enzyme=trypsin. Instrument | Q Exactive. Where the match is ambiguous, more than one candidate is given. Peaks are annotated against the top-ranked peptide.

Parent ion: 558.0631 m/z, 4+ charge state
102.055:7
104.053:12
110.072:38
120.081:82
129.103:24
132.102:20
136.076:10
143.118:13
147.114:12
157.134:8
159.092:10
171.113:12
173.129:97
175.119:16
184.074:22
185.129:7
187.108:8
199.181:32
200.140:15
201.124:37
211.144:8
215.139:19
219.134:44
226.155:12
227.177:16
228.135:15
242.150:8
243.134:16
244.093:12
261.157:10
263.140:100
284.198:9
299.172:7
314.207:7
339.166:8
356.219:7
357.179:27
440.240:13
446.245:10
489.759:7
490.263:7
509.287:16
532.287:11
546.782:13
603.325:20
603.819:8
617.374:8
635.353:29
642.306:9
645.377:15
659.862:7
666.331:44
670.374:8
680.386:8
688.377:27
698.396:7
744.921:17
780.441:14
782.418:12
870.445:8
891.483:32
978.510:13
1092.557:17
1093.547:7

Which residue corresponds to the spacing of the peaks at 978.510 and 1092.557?
The step is 114.047; asparagine (N) has residue mass 114.043 and matches it.

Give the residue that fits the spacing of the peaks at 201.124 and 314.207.
A residue mass of 113.084, that of leucine or isoleucine (L/I), matches the observed gap of 113.083.

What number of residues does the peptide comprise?
20 residues long.

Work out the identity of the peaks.
y1	175.119
y3	440.240
y5	666.331
y7	891.483
y7++	446.245
y8	978.510
y8++	489.759
y9	1092.557
y9++	546.782
y10++	603.325
y11++	659.862
y12++	688.377
y13++	744.921
y14++	780.441
b2	201.124
b3	314.207
b6	670.374
a2	173.129
ALG internal	242.150
LGL internal	284.198
NIA internal	299.172
LEN-H2O internal	339.166
ILE internal	356.219
LEN internal	357.179
Imm-E	102.055
Imm-H	110.072
y8++ M+1	490.263

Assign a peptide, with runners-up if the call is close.
SILENIALGLINSPKPEHQR
Posterior probability: 99%

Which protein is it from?
Leptomycin B resistance protein pmd1 (NCU08439, Q1K8N7), residues 490 to 509.

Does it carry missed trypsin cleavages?
Zero.